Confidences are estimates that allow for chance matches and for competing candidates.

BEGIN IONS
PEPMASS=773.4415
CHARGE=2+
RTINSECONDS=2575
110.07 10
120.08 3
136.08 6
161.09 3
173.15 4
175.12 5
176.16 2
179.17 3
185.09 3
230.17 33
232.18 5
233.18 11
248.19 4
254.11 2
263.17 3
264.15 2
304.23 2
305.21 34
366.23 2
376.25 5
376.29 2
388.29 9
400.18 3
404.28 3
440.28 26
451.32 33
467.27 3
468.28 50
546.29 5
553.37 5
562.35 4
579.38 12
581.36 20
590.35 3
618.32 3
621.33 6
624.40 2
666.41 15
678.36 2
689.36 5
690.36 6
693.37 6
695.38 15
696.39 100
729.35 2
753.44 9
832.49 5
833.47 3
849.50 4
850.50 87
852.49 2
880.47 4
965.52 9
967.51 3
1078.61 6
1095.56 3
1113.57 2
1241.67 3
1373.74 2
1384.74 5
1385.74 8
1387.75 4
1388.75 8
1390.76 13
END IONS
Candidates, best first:
1. (+304.21)-YLDPSSQK(+304.21), 0.99
Modifications: a TMTpro tag on the N-terminus and a TMTpro tag on K8
Molecular formula: C57[13C]14H114N12[15N]4O21
Theoretical neutral mass: 1544.8696 Da
Precursor mass error: -0.7 ppm
Explained intensity: 66%
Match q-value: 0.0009
Protein: N-alpha-acetyltransferase 15, NatA auxiliary subunit (NAA15, Q9BXJ9)
Residues: 774-781
Observed mass: 1544.868 Da
Cleavage: one end was not made by the enzyme
Order taken from the database: none
Fragment annotation:
y1 451.32
y2 579.38
y3 666.41
y4 753.44
y5 850.50
y6 965.52
y7 1078.61
b1 468.28
b2 581.36
b3 696.39
b5 880.47
b6 967.51
b7 1095.56
y2-NH3 562.35
y5-H2O 832.49
y5-NH3 833.47
a1 440.28
a2 553.37
int PS 185.09
int PSSQ 400.18
imm. Y 136.08
tag ion 305.21

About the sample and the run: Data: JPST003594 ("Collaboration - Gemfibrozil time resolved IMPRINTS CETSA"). The biological material was derived from Homo sapiens. The sample: strain: PC3; fraction: 12. Proteolysis was carried out with trypsin. The instrument in this experiment was Q Exactive; ions were fragmented by HCD.